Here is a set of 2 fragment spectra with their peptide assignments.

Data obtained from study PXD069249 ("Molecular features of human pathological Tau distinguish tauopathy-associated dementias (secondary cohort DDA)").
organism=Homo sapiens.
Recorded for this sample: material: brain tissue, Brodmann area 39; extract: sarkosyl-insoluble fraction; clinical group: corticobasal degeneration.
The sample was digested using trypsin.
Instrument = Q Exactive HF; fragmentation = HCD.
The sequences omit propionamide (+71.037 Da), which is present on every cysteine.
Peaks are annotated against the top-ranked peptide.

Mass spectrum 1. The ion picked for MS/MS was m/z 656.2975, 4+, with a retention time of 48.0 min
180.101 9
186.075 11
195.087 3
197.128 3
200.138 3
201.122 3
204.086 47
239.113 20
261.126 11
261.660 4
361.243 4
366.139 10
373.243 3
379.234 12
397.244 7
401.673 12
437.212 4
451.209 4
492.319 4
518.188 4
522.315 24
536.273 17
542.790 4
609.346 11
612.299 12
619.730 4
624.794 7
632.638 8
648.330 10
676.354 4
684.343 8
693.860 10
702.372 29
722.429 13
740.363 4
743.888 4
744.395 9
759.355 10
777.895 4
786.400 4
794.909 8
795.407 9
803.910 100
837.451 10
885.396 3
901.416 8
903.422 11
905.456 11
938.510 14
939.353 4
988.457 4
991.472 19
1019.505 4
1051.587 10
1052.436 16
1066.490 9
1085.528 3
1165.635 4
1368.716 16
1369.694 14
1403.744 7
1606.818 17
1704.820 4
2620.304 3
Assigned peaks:
y4	522.315
y4^2	261.660
y5 +S	609.346
y6 +L	722.429
y7 +D	837.451
y8 +T	938.510
y9 +L	1051.587
y10 +N	1165.635
b2 +TH	239.113
b7	795.407
ox HexNAc-H2O	186.075
ox HexNAc	204.086
ox HexHexNAc	366.139
Y1^3	536.273
Y0^2	702.372
Y1^2	803.910
Y2^2	905.456
Y0	1403.744
Y1	1606.818
int(LS)	201.122
Candidates, best first:
1. THN[+1216.4229]LTDLSPHLR at M+2 (very likely)
Calculated monoisotopic mass: 2619.1546 Da
Matched intensity: 54%

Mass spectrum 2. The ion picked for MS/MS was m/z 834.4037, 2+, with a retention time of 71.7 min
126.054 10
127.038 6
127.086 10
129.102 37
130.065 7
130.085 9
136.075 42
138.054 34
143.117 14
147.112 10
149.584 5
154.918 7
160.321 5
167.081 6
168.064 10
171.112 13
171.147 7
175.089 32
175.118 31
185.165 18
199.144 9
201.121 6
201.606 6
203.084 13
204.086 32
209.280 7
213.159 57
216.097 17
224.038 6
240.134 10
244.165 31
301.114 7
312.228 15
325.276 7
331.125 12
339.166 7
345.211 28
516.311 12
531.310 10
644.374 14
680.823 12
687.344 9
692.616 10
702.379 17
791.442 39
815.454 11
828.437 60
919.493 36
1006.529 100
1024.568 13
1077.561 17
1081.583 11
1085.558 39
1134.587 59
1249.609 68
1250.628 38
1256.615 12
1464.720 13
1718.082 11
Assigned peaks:
y1 +R	175.118
y4 +EVI	516.311
y5 +Q	644.374
y6 +F	791.442
y7 +Q	919.493
y8 +S	1006.529
y9 +A	1077.561
y10 +G	1134.587
y11 +D	1249.609
b2 +SQ	216.097
b3 +D	331.125
y12-NH3^2	680.823
ox HexNAc fragment	138.054
ox HexNAc-2H2O	168.064
ox HexNAc	204.086
Y0	1464.720
int(VI-CO)	185.165
int(VI)	213.159
int(QDG)	301.114
Candidates, best first:
1. SQDGASQFQEVIR, carrying O-linked sugar of composition HexNAc1 (+203.079 Da) at an undetermined site (very likely)